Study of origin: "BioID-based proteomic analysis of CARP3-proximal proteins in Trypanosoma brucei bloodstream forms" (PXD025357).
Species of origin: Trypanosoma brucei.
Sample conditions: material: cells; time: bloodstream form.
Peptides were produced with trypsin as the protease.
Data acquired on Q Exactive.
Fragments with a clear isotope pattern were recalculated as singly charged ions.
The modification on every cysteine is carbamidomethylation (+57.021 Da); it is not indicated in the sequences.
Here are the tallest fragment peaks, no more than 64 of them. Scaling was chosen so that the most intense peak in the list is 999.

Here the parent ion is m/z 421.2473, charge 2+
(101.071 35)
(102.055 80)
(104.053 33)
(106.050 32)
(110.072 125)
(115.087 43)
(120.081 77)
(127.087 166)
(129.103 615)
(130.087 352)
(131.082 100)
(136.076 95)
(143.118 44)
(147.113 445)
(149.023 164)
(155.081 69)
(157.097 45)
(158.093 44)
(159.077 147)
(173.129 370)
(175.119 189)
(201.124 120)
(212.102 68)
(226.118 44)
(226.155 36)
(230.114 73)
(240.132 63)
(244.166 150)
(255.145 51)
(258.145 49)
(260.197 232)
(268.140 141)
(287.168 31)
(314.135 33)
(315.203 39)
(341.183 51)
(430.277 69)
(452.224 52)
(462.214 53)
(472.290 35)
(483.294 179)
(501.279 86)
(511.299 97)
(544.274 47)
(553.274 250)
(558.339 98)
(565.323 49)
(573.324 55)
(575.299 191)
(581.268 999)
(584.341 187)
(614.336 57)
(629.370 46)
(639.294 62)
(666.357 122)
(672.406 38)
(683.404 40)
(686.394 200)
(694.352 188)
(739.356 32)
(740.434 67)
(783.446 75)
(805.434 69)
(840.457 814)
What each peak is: 147.113 y1 +K | 244.166 y2 +P | 315.203 y3 +A | 483.294 y5 +PA | 584.341 y6 +T | 683.404 y7 +V | 740.434 y8 +G | 159.077 b2 +TG | 258.145 b3 +V | 129.103 y1-H2O | 130.087 y1-NH3 | 226.155 y2-H2O | 240.132 b3-H2O | 341.183 b4-H2O | 131.082 a2
Plausible peptides: {"TGVTPAAPK": 0.90}
Modifications: none
Molecular formula: C37H64N10O12
Calculated monoisotopic mass: 840.4705 Da
Matched intensity: 29%
From protein: C3H1-type domain-containing protein (Tb09.211.1130, Q38E42)
Protein positions: 11-19
Protein's organism: Trypanosoma brucei
Order not shown by the fragments: P5-A6